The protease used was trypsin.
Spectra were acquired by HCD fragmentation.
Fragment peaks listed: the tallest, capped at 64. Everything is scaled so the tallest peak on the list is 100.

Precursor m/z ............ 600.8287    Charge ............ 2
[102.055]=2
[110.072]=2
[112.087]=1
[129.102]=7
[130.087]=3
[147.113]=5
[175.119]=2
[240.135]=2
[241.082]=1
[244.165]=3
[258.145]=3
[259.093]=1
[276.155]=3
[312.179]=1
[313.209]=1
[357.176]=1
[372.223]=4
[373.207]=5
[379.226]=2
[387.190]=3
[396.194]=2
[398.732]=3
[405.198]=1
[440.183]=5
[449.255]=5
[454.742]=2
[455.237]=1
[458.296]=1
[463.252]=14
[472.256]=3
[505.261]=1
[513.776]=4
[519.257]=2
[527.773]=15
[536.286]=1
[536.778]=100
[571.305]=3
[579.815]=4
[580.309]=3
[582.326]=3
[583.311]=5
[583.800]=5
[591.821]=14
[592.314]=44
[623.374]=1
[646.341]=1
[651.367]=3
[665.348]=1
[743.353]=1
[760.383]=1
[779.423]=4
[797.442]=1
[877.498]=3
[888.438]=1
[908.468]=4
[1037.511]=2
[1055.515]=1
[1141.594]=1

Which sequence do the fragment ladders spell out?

The precursor is at m/z 600.8287, its charge is 2+, and its neutral mass is 1199.643 Da.

The y series goes from the C-terminus, and its starting value is water plus a proton (19.018):
y1 147.113: +128.095 = K
y2 276.155: +129.042 = E
y3 405.198: +129.043 = E
y5 646.341: +241.143 = a gap (could be L/I + Q, in either order)
y6 760.383: +114.042 = N
y7 888.438: +128.055 = Q
Step from the last y ion to MH+: 312.21 = maybe R + R

Together the steps give <gap 312.21>QN<gap 241.143>EEK, with each open stretch written as its mass.

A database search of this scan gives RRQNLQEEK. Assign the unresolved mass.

RR accounts for the 312.21 gap (calc. 312.202).
LQ accounts for the 241.143 gap (calc. 241.143).
The whole peptide comes to 1199.637 Da, against 1199.643 measured.

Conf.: 0.99
Fragment matches: 147.11 is y(1), 276.16 is y(2), 405.20 is y(3), 646.34 is y(5), 760.38 is y(6), 888.44 is y(7), 313.21 is b(2), 398.73 is b(6) 2+, 463.25 is b(7) 2+, 527.77 is b(8) 2+, 129.10 is y(1)-H2O, 130.09 is y(1)-NH3, 258.15 is y(2)-H2O, 387.19 is y(3)-H2O, 743.35 is y(6)-NH3, 651.37 is b(5)-NH3, 779.42 is b(6)-NH3, 908.47 is b(7)-NH3, 454.74 is b(7)-NH3 2+, 1037.51 is b(8)-NH3, 519.26 is b(8)-NH3 2+, 591.82 is p-H2O 2+, 592.31 is p-NH3 2+, 241.08 is internal EE-H2O, 259.09 is internal EE, 102.06 is immonium E, 112.09 is immonium R-NH3